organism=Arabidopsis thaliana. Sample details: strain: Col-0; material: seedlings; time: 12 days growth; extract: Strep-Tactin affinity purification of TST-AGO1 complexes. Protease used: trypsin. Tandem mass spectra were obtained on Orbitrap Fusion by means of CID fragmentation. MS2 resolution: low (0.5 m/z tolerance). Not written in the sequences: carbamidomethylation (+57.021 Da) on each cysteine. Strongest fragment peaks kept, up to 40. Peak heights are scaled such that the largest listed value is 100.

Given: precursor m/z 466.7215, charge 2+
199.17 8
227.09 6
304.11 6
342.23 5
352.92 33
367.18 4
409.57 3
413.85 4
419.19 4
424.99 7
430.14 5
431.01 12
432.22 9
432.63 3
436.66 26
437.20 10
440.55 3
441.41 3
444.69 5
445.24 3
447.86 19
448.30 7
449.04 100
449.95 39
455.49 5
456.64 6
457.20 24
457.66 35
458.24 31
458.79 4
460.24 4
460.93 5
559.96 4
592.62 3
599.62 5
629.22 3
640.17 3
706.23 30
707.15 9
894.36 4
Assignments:
- prec-H2O++, 457.66
- y6+, 706.23
- b4+, 457.20
- y6+ iso1, 707.15
- a2+, 199.17
- b2+, 227.09
- y2+, 304.11
- b3+, 342.23
- y3+, 419.19
- b6+, 629.22
Best match: LLDDGDER (prob. 98%)
Mods: none
Elemental formula: C37H61N11O17
Calculated monoisotopic mass: 931.4247 Da
Matched intensity: 26%